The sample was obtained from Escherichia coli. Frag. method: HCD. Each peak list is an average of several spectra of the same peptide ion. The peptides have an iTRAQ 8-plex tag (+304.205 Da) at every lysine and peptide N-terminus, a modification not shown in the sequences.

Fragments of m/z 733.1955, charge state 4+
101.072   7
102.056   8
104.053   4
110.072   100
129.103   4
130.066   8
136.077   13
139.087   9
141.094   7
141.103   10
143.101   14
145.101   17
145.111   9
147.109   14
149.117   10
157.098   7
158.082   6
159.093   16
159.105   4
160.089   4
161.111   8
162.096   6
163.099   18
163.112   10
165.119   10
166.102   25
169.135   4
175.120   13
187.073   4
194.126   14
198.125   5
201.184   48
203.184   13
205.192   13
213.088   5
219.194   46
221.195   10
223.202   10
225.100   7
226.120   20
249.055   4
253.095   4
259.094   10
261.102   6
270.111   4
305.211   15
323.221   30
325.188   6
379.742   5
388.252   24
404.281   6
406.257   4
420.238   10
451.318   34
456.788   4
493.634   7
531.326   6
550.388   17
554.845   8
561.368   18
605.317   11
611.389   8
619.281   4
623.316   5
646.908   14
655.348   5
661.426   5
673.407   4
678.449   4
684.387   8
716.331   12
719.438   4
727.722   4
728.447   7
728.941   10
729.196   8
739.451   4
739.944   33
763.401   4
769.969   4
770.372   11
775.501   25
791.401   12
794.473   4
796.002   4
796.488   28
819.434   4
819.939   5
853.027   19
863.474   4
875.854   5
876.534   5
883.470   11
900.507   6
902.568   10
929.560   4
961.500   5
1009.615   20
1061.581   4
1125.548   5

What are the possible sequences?
RKLDELDLIVVDHPQVK
Match confidence: high

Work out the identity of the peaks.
{"y1": 451.318, "y2": 550.388, "y3": 678.449, "y4": 775.501, "y4++": 388.252, "y5++": 456.788, "b4++": 561.368, "b7++": 739.944, "b7+++": 493.634, "b8++": 796.488, "b8+++": 531.326, "b9++": 853.027, "b10++": 902.568, "b12++": 1009.615, "b12+++": 673.407, "y3-NH3": 661.426, "y4-NH3++": 379.742, "p-NH3++++": 728.941, "int. PQV": 325.188, "immonium Q": 101.072, "immonium E": 102.056, "immonium H": 110.072, "whole tag": 305.211, "p-NH3++++ M+1": 729.196}

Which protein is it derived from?
Putative glucose-6-phosphate 1-epimerase (yeaD, P39173), residues 21 to 37.

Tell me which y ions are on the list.
y1, y2, y3, y4 and y5.

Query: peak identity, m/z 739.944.
m/z 739.944 corresponds to b7++, i.e. the first 7 residues (RKLDELD), charge 2+.